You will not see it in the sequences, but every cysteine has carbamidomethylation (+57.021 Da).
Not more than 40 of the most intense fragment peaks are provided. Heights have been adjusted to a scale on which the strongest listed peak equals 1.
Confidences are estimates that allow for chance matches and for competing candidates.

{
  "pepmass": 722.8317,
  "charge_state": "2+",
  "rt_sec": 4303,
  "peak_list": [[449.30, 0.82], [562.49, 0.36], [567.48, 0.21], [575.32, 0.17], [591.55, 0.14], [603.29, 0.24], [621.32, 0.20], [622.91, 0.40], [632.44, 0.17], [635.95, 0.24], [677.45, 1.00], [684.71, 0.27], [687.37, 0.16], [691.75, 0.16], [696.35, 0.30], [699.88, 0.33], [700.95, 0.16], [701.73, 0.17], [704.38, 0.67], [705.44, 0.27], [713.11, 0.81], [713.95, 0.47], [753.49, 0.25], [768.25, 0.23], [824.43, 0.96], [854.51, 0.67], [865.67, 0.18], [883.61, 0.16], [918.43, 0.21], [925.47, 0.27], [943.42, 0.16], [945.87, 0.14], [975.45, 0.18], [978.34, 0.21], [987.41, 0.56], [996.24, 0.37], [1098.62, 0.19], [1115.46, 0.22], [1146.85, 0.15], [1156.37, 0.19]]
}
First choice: SIEQYFDICNR - very strong, 99%
Mods: only the fixed ones | Calculated mass: 1443.6453 Da | Intensity explained: 41% | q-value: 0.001 | Taxon: Saccharomyces cerevisiae
Annotation: 677.45 -> y5, 824.43 -> y6, 449.30 -> y3, 987.41 -> y7, 622.91 -> y9^2+, 562.49 -> y4, 603.29 -> b5-H2O, 768.25 -> b6, 1115.46 -> y8, 978.34 -> b8-H2O, 621.32 -> b5, 1156.37 -> b9

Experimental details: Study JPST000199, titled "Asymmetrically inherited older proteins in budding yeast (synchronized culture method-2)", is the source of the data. The biological material was derived from Saccharomyces cerevisiae. The study seeks yeast proteins whose older copies are preferentially retained by mother cells at division, which may contribute to replicative aging. Virgin G1 cells were grown through one synchronized cycle while newly synthesized proteins were labelled with stable-isotope amino acids; mother and daughter cells were then separated and their proteomes analysed in three datasets, each fractionated. Experimental condition: run type: fraction series; material: daughter cells; time: one synchronized cell cycle from virgin G1 cells; fraction: 3. Digestion enzyme: trypsin. The experiment used LTQ Orbitrap as its mass spectrometer. The fragment scans are low resolution (about ±0.5 m/z).